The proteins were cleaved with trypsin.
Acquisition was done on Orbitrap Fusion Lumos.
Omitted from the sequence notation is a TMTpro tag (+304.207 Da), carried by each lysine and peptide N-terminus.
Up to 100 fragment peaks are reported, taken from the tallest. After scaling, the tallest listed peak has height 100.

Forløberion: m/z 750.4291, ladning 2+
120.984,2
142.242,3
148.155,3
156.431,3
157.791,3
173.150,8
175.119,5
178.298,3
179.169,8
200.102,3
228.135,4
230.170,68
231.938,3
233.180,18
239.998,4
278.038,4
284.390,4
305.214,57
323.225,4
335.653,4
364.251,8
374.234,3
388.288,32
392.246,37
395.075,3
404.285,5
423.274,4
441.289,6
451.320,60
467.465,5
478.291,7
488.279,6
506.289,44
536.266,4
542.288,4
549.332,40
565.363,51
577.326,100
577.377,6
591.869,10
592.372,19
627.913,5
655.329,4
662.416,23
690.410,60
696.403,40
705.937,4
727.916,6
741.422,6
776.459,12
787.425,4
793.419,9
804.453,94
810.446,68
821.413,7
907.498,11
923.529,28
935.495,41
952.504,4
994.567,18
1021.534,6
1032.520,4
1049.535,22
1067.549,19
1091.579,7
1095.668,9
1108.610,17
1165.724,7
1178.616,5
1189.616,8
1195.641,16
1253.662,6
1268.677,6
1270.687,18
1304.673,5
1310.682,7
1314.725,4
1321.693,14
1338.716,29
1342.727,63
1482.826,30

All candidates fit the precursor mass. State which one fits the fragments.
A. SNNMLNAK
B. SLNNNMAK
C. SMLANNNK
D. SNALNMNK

Answer: D, SNALNMNK. Counting the matched b and y ions gives 6 for A, 4 for B, 6 for C and 14 for D.

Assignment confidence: confident, 99%
Assignments: 451.32 y1 +K, 565.36 y2 +N, 696.40 y3 +M, 810.45 y4 +N, 923.53 y5 +L, 994.57 y6 +A, 1108.61 y7 +N, 392.25 b1 +S, 506.29 b2 +N, 577.33 b3 +A, 690.41 b4 +L, 804.45 b5 +N, 935.50 b6 +M, 1049.54 b7 +N, 793.42 y4-NH3, 1091.58 y7-NH3, 488.28 b2-H2O, 787.43 b5-NH3, 364.25 a1, 478.29 a2, 549.33 a3, 662.42 a4, 776.46 a5, 907.50 a6, 741.42 prec-H2O^2, 228.14 internal LN, 305.21 cleaved tag